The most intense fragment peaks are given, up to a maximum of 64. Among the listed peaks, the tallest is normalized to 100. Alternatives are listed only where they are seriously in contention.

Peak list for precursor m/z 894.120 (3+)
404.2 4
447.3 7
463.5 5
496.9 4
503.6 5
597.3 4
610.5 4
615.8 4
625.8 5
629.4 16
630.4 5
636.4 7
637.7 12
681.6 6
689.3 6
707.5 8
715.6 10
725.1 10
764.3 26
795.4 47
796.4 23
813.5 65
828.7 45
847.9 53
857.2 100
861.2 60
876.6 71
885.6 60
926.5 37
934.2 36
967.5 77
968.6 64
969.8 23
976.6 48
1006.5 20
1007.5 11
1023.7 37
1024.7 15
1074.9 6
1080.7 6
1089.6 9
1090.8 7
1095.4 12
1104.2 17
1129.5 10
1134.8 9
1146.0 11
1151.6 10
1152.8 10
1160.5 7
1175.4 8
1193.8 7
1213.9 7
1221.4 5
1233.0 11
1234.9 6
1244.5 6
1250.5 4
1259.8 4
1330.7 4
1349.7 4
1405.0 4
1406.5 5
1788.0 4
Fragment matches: 813.5 -> y9, 926.5 -> y10 +L, 1023.7 -> y11 +P, 1151.6 -> y12 +Q, 625.8 -> y13(2+) +V, 861.2 -> y27(3+), 715.6 -> b15(2+), 828.7 -> b17(2+) +VQ, 934.2 -> b19(2+) +PL, 597.3 -> y7-18, 1006.5 -> y11-17, 1134.8 -> y12-17, 1007.5 -> y11-17 M+1, 1024.7 -> y11 M+1
Match: VARSTDSLDGPGEGSVQPLPTAGGPSVK as its M+1 isotope
Est. probability: 0.80
Could also be: VARSTDSLDGPGEGSVQ(deam)PLPTAGGPSVK (prob. 0.10)
Precursor neutral mass: 2679.338 Da (M+1 peak)

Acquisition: Protease for the digest: trypsin. Recorded on LTQ Orbitrap Velos. MS2 resolution: low (0.5 m/z tolerance).